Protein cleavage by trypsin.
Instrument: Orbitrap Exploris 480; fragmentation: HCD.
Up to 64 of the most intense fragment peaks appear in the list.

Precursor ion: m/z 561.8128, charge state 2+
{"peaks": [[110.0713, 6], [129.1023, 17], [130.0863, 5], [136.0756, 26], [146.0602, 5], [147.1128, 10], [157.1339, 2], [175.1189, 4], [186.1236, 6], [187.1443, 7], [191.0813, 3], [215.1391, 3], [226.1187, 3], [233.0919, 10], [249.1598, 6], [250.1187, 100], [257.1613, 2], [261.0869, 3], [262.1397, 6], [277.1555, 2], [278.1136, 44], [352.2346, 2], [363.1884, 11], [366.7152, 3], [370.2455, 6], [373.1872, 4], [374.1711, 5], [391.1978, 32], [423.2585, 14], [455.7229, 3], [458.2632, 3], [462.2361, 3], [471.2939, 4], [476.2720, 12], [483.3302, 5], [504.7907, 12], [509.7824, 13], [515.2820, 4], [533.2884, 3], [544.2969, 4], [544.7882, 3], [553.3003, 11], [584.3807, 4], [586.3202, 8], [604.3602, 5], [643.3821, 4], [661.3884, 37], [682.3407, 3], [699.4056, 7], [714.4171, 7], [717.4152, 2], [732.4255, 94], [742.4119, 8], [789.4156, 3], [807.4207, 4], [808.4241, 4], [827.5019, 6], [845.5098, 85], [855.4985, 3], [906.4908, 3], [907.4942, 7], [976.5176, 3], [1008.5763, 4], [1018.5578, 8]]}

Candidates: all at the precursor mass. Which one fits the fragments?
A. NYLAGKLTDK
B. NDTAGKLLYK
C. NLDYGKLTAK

Option A. How many b and y ions match? 15 for A, 5 for B and 4 for C.

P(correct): 99%
Identified fragments:
129.1023: y1-H2O
130.0863: y1-NH3
136.0756: Imm-Y
147.1128: y1
186.1236: internal GK
187.1443: internal LT-CO
215.1391: internal LT
249.1598: internal YL-CO
250.1187: a2
257.1613: internal AGK
261.0869: b2-NH3
262.1397: y2
277.1555: internal YL
278.1136: b2
363.1884: y3
366.7152: y7++
370.2455: internal LAGK
373.1872: b3-H2O
374.1711: b3-NH3
391.1978: b3
423.2585: y8++
458.2632: y4-H2O
462.2361: b4
476.2720: y4
504.7907: y9++
553.3003: precursor-NH3++
643.3821: y6-H2O
661.3884: y6
714.4171: y7-H2O
732.4255: y7
827.5019: y8-H2O
845.5098: y8
976.5176: b9
1008.5763: y9